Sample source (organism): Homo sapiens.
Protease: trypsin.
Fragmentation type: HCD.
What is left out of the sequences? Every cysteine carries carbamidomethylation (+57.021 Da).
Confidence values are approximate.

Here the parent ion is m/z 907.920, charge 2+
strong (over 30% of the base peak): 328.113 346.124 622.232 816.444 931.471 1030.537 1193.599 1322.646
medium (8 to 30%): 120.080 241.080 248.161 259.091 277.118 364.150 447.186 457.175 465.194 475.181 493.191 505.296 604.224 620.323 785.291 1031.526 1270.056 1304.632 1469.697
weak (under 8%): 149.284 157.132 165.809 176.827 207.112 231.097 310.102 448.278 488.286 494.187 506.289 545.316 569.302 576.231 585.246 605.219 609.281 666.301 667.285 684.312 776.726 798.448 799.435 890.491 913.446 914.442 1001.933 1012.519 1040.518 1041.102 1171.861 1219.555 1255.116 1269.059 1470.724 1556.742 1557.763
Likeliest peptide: (+42.01)-TDSFEYVDPVDGTVTK
Reliability: 99%
Mods: acetylation on the N-terminus; Theoretical neutral mass: 1813.8258 Da; Share of listed intensity explained: 78%; Backbone bonds with an ion: 11 of 15; Source protein: Phosphoglucomutase-like protein 5 (PGM5, Q15124); Position in protein: 476-491; Observed mass: 1813.825 Da
Labelled peaks: 248.161 = y2 +TK, 448.278 = y4 +TV, 505.296 = y5 +G, 620.323 = y6 +D, 816.444 = y8 +PV, 931.471 = y9 +D, 1030.537 = y10 +V, 1193.599 = y11 +Y, 1322.646 = y12 +E, 1556.742 = y14 +SF, 259.091 = b2 +(+42.01)-TD, 346.124 = b3 +S, 493.191 = b4 +F, 622.232 = b5 +E, 785.291 = b6 +Y, 914.442 = y9-NH3, 1012.519 = y10-H2O, 1304.632 = y12-H2O, 241.080 = b2-H2O, 328.113 = b3-H2O, 475.181 = b4-H2O, 604.224 = b5-H2O, 231.097 = a2, 465.194 = a4, 277.118 = internal FE, 364.150 = internal SFE, 120.080 = imm. F